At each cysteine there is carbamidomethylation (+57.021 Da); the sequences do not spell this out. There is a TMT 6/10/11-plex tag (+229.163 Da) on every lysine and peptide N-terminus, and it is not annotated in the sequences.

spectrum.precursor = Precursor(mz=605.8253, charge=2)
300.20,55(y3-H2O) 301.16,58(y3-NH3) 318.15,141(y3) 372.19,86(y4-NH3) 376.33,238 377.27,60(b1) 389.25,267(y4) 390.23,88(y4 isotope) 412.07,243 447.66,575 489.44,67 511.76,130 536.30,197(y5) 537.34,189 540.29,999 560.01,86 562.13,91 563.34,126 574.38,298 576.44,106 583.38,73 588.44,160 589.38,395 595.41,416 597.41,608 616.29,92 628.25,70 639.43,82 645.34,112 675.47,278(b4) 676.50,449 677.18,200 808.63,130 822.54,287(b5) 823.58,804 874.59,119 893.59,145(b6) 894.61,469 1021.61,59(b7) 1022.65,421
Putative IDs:
1) FNALFAQGN (high)
Molecular formula: C53[13C]4H84N13[15N]O15
Cleavages seen: 5 of 8
Source protein: Clathrin heavy chain 1 (CLTC, Q00610)

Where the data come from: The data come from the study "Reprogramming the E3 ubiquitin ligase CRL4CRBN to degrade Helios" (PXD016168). Taxon: Homo sapiens. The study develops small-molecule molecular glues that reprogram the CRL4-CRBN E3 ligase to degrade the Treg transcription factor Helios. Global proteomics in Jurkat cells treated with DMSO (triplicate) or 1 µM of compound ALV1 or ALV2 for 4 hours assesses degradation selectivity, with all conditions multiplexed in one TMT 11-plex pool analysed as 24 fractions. Digestion: trypsin. Acquisition details: instrument Orbitrap Fusion Lumos, fragmentation CID. Fragment masses are of low resolution, good to about 0.5 m/z.